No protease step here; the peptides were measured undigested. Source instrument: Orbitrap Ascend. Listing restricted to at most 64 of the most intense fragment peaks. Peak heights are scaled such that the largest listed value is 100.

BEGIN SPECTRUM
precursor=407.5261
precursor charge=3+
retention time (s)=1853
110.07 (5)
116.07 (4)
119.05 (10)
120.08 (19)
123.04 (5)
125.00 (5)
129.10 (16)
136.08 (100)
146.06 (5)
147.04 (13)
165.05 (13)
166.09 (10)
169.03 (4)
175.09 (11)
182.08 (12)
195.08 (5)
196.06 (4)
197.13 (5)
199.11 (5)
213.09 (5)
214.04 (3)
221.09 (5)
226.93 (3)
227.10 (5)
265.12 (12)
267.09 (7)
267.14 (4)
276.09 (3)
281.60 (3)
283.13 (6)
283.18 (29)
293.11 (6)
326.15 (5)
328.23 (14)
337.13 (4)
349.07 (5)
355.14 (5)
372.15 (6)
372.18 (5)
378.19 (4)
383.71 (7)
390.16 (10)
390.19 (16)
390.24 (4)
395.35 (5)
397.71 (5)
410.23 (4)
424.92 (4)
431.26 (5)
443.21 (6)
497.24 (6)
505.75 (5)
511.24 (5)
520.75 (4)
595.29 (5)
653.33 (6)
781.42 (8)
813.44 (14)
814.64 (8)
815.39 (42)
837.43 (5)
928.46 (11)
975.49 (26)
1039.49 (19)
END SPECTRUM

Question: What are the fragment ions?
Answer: y(1)+ = 182.08, y(2)+ = 283.13, y(5)+ = 653.33, y(6)+ = 781.42, y(7)+ = 928.46, b(2)+ = 293.11, b(8)+ = 1039.49, b(8)-CH4SO+ = 975.49, b(8)-H2O++ = 511.24, a(2)+ = 265.12, immonium Y = 136.08

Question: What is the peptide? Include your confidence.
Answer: YEM(+15.99)KDRVTY, probability 99%